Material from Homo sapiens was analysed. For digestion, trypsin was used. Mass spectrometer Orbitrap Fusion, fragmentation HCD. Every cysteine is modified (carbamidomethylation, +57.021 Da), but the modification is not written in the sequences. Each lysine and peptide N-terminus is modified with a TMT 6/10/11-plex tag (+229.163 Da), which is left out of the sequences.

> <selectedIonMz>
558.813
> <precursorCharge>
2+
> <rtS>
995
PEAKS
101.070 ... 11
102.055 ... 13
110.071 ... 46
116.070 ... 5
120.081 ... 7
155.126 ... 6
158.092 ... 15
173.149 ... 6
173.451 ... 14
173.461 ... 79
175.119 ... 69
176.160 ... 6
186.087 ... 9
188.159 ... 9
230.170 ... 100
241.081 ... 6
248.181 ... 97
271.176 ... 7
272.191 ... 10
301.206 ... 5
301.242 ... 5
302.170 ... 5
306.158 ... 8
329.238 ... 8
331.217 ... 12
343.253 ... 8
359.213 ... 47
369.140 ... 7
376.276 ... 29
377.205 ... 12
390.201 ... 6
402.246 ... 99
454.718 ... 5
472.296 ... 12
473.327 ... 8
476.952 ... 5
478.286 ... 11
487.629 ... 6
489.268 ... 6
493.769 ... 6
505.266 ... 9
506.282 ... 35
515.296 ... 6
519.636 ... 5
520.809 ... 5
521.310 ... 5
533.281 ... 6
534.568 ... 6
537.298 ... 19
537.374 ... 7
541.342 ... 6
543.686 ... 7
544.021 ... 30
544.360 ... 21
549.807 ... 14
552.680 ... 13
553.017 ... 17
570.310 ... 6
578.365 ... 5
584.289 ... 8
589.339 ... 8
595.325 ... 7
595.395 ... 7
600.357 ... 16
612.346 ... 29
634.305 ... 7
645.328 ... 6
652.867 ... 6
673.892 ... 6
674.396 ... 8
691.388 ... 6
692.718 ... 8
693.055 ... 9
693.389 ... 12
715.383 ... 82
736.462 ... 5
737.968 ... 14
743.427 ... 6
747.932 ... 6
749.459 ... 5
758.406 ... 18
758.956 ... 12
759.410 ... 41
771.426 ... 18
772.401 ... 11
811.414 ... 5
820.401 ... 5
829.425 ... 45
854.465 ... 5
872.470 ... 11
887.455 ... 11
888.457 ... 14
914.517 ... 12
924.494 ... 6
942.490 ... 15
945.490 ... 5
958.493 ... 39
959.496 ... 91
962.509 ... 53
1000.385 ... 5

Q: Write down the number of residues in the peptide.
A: Peptide length = 8 residues.

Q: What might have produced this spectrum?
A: ELQDGGLR (98%)

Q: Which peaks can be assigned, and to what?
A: imm(Q) (101.07), imm(E) (102.06), y1-NH3 (158.09), y1 (175.12), whole tag (230.17), y2-NH3 (271.18), a1 (331.22), b1 (359.21), y4 (402.25), b2 (472.30), precursor-H2O²⁺ (549.81), b3 (600.36), y6 (645.33), b4 (715.38), b5 (772.40), b6-H2O (811.41), b6 (829.43), b7-H2O (924.49)

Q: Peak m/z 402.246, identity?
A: m/z: 402.246 | Ion: y4 | Description: the last 4 residues (GGLR), charge 1+

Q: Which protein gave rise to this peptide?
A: TBC1 domain family member 1 (TBC1D1, Q86TI0), residues 249 to 256.